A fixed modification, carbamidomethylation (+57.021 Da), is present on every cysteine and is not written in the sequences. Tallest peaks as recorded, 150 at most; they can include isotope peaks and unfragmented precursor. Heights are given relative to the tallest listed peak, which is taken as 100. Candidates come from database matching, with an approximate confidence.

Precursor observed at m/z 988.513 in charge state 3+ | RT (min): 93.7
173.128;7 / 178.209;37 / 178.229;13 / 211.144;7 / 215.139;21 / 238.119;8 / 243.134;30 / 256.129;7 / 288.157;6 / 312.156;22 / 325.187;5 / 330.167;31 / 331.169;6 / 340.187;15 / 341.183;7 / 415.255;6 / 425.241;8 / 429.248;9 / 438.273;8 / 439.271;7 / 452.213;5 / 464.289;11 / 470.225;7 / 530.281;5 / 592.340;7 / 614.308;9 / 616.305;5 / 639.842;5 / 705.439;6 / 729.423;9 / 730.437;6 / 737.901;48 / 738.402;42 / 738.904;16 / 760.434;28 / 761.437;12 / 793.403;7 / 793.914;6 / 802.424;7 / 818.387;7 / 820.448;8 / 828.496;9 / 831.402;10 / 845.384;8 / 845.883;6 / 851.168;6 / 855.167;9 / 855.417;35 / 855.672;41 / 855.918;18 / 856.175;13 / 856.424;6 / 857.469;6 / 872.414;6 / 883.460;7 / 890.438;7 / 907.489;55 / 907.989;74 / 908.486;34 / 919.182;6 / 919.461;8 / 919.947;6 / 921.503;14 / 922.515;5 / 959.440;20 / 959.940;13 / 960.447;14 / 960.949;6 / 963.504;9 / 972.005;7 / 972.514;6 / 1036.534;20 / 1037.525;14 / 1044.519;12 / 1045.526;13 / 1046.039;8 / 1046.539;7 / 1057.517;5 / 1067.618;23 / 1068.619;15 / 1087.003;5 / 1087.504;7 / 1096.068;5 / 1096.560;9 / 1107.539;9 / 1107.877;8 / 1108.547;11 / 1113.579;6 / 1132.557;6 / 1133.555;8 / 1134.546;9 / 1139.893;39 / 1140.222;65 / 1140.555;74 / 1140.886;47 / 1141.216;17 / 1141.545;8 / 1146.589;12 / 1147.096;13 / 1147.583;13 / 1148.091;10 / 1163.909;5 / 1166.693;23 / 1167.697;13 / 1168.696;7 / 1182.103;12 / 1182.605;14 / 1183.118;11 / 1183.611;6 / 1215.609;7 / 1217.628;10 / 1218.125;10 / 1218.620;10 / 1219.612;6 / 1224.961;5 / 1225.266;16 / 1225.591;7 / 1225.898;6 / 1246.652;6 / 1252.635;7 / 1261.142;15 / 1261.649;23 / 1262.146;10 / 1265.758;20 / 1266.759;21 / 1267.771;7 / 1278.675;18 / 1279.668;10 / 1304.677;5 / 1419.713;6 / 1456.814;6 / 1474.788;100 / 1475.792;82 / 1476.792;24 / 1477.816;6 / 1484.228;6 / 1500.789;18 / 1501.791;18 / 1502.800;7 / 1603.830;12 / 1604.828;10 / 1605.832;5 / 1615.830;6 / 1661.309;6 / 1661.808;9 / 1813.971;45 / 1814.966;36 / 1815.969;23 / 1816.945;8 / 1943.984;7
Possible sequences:
  LESLSAATTFEPLEPVK[+114.0429]DTDIQGFLK [99%]
Mods: a diglycine remnant of ubiquitin on K17
Chemical formula: C133H211N31O45
Monoisotopic mass: 2962.5175 Da
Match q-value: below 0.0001
Protein: Nuclear pore complex protein Nup93 (NUP93, Q8N1F7)
Taxon: Homo sapiens
Measured neutral mass: 2962.517 Da
Matched peaks:
- 464.289: y4
- 592.340: y5
- 705.439: y6
- 820.448: y7
- 921.503: y8
- 1036.534: y9
- 1278.675: y10
- 639.842: y10^2
- 1474.788: y12
- 737.901: y12^2
- 1603.830: y13
- 802.424: y13^2
- 1813.971: y15
- 907.489: y15^2
- 972.005: y16^2
- 1045.526: y17^2
- 1096.068: y18^2
- 1146.589: y19^2
- 1182.103: y20^2
- 1217.628: y21^2
- 1261.142: y22^2
- 243.134: b2
- 330.167: b3
- 530.281: b5
- 288.157: y5-17^2
- 793.403: y13-18^2
- 963.504: y16-17^2
- 1252.635: y22-17^2
- 312.156: b3-18
- 425.241: b4-18
- 1132.557: b11-18
- 215.139: a2
- 211.144: int PL
- 340.187: int EPL
- 331.169: b3 M+1
- 738.402: y12^2 M+1
- 738.904: y12^2 M+2
- 907.989: y15^2 M+1
- 908.486: y15^2 M+2
- 972.514: y16^2 M+1
- 1096.560: y18^2 M+1
- 1133.555: b11-18 M+1
- 1147.096: y19^2 M+1
- 1182.605: y20^2 M+1
- 1218.125: y21^2 M+1
- 1218.620: y21^2 M+2
- 1261.649: y22^2 M+1
- 1262.146: y22^2 M+2
- 1279.668: y10 M+1
- 1475.792: y12 M+1
- 1476.792: y12 M+2
- 1604.828: y13 M+1
- 1605.832: y13 M+2
- 1814.966: y15 M+1
- 1815.969: y15 M+2

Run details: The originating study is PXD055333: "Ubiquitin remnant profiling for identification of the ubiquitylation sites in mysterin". The origin of the sample is Homo sapiens. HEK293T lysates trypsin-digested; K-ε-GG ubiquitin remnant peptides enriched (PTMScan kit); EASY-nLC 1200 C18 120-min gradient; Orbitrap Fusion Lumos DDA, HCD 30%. Sample conditions: strain: HEK293T; material: cells; genotype: mysterin RING finger mutant (H4014N) overexpression; extract: K-ε-GG ubiquitin remnant peptide enrichment. Proteins were subjected to digestion with trypsin. Note that the data were acquired on Orbitrap Fusion Lumos with HCD fragmentation.